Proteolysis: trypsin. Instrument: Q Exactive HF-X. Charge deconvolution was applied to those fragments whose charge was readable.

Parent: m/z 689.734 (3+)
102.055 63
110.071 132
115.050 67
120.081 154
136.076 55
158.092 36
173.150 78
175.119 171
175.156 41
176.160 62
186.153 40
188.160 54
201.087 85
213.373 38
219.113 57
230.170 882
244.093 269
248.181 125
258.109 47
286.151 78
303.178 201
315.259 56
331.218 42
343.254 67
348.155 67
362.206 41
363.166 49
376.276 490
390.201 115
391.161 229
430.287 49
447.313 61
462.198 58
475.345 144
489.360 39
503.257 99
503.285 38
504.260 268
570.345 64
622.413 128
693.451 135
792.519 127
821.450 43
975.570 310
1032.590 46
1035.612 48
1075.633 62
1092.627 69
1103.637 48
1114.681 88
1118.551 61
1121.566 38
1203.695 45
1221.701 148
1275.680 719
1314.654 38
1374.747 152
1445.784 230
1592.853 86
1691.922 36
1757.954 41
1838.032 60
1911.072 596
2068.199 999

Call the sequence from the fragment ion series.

Precursor at m/z 689.734 and 3+, hence neutral mass 2066.180 Da.

y ions, from the C-terminus, starting at water plus a proton (19.018):
y1 376.276: +357.258 = K(+229.16)
y2 475.345: +99.069 = V
y3 622.413: +147.068 = F
y4 693.451: +71.038 = A
y5 792.519: +99.068 = V
y 1035.612: +243.093 = maybe D + Q, or E + N, or G + W; order not shown
y 1092.627: +57.015 = G
Difference between MH+ and the last y ion: 974.56 = a gap of unknown composition

b ions read from the N-terminal end; the starting point is a proton (1.007):
b1 390.201: +389.194 = C(+57.02) with the terminal +229.16
b2 503.285: +113.084 = L/I
b4 975.570: +472.285 = maybe D + K(+229.16); order not shown
b5 1032.590: +57.020 = G
b6 1103.637: +71.047 = A
b8 1275.680: +172.043 = maybe D + G; order not shown
b9 1374.747: +99.067 = V
b10 1445.784: +71.037 = A
b11 1592.853: +147.069 = F
b12 1691.922: +99.069 = V
From the last b ion to the whole peptide (MH+ - H2O): 357.25 = K(+229.16)

What the steps support is [+229.1629]-C[+57.0215]L[gap 472.285]GA[gap 172.043]VAFVK[+229.1629]; they leave the rest open. L stands for leucine or isoleucine, which have the same mass.

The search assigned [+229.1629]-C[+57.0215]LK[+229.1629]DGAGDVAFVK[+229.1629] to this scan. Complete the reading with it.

- K[+229.1629]D: calculated 472.285, observed 472.285
- GD: calculated 172.048, observed 172.043
The whole peptide comes to 2066.180 Da, against 2066.180 measured.

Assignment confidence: confident, 99%
Assigned peaks: Imm-F = 120.081; tag ion = 230.170; internal DGA = 244.093; a1+ = 362.206; y1+ = 376.276; b1+ = 390.201; y2+ = 475.345; b2+ = 503.285; y3+ = 622.413; y4+ = 693.451; y5+ = 792.519; b4+ = 975.570; b5+ = 1032.590; y8+ = 1035.612; a6+ = 1075.633; y9+ = 1092.627; b6+ = 1103.637; b8+ = 1275.680; b9+ = 1374.747; b10+ = 1445.784; b11+ = 1592.853; b12+ = 1691.922